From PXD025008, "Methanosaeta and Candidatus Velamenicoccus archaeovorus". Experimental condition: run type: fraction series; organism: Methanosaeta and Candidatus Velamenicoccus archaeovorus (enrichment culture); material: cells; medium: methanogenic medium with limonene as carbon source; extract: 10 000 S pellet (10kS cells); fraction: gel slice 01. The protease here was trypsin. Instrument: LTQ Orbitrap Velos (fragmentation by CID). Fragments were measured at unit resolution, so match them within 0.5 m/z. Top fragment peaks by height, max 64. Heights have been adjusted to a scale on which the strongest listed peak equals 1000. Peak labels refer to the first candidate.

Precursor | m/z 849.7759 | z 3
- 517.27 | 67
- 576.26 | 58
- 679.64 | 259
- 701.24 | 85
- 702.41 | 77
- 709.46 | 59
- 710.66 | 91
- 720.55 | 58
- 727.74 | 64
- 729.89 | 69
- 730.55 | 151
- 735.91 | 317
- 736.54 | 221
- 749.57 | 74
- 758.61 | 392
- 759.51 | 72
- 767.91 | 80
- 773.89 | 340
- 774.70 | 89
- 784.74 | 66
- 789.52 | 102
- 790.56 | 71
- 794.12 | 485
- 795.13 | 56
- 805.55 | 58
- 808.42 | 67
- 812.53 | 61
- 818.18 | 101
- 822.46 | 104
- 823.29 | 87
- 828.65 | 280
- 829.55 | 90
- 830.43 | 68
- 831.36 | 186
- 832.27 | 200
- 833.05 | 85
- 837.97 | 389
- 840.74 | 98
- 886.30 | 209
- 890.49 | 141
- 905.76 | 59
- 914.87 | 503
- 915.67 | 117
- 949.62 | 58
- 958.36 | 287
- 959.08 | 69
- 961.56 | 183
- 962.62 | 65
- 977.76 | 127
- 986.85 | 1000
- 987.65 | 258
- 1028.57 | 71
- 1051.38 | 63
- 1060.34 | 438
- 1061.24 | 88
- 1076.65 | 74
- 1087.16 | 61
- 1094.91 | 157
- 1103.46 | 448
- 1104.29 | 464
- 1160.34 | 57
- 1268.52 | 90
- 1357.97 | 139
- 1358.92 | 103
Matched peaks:
576.26 b5+
679.64 y12++
701.24 b15++ or y21-H2O+++
729.89 y13++
736.54 b16++
758.61 y14++
773.89 y23+++
789.52 y6+
794.12 y15++
886.30 y17++
914.87 y18++
958.36 y19++
961.56 b10+ or b20++
977.76 y20-H2O++
986.85 y20++
1060.34 y21++
1076.65 y9+
1103.46 y22++
1160.34 y23++
1357.97 y12+
1358.92 y12+ isotope
Potential peptides: {"LDISM[+15.9949]GSGALAGTPIASSIYTHQIK": "almost certain, 99%"}
Calculated monoisotopic mass: 2546.3050 Da | Error: +0.3 ppm | Bonds covered: 13 of 24 | Precursor neutral mass: 2546.306 Da | Order not fixed by the main ion series: L1-D2, A9-L10, P14-A16, S17-I19, Y20-K25